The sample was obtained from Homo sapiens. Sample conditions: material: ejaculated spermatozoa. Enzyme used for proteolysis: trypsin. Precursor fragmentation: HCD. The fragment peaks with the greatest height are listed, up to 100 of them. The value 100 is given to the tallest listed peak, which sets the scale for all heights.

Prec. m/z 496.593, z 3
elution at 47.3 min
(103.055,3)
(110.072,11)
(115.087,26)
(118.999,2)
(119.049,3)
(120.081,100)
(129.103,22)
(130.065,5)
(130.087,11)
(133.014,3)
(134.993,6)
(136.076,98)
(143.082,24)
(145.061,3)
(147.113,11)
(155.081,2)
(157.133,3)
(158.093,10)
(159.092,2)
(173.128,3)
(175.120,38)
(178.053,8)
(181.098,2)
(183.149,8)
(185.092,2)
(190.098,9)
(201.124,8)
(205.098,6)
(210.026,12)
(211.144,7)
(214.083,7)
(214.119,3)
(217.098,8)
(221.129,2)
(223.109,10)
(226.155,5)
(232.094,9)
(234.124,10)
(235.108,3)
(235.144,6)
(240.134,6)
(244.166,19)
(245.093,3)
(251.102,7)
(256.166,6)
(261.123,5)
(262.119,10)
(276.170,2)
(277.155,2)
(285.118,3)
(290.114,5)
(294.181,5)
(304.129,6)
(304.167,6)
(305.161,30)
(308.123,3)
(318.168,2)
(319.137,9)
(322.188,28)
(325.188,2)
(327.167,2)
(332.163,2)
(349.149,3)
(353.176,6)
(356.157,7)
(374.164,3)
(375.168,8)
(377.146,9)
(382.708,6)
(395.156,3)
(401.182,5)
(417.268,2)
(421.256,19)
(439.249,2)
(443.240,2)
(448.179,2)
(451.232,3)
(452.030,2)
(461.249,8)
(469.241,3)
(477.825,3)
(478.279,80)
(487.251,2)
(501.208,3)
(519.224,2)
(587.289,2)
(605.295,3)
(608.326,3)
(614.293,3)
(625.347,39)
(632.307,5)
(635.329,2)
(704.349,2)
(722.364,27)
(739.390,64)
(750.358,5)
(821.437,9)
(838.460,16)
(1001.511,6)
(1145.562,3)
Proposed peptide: AALSGSYVNFGVFR
Confidence in the match: 0.99
Protein match: Exportin-7 (XPO7, Q9UIA9); Protein positions: 841-854
Assigned peaks: y1 = 175.12 | y2 = 322.19 | y3 = 421.26 | y4 = 478.28 | y5 = 625.35 | y6 = 739.39 | y7 = 838.46 | b2 = 143.08 | b3 = 256.17 | b6 = 487.25 | y1-NH3 = 158.09 | y2-NH3 = 305.16 | y4-NH3 = 461.25 | y5-NH3 = 608.33 | y6-NH3 = 722.36 | y7-NH3 = 821.44 | b4-H2O = 325.19 | b6-H2O = 469.24 | b7-H2O = 632.31 | a2 = 115.09 | internal-SG = 145.06 | internal-LS-CO = 173.13 | internal-LS = 201.12 | internal-FG = 205.10 | internal-SGS-H2O = 214.08 | internal-VN = 214.12 | internal-SY-CO = 223.11 | internal-SGS = 232.09 | internal-NF-CO = 234.12 | internal-SY = 251.10 | internal-NF = 262.12 | internal-GSY-H2O = 290.11 | internal-FGV = 304.17 | internal-GSY = 308.12 | internal-SGSY = 395.16 | internal-FGVF = 451.23 | immonium F = 120.08 | immonium Y = 136.08